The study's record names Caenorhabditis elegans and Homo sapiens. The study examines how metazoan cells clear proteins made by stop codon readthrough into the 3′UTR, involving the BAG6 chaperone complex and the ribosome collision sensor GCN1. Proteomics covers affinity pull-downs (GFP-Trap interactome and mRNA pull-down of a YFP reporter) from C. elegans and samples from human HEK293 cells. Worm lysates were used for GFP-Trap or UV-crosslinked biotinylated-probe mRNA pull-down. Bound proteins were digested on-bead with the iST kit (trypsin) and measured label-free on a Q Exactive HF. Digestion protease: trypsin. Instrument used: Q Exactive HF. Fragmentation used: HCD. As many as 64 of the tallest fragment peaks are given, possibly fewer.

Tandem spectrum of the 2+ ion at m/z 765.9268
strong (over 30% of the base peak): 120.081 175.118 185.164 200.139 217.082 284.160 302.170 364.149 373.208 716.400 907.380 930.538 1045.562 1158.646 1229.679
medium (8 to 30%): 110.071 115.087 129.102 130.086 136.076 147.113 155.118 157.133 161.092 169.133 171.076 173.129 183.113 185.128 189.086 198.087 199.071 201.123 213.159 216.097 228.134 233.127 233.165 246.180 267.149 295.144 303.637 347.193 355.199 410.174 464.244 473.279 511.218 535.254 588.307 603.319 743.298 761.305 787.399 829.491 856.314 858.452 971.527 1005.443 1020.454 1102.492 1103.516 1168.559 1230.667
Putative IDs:
  TSIAIDTIINQK[Carboxymethyl]R | moderate
Measured neutral mass: 1529.839 Da
Explained peaks: 161.09: a2 | 171.08: b2-18 | 175.12: y1 | 189.09: b2 | 284.16: b3-18 | 302.17: b3 | 355.20: b4-18 | 373.21: b4 | 603.32: y4 | 716.40: y5 | 829.49: y6 | 930.54: y7 | 1045.56: y8 | 1158.65: y9 | 1229.68: y10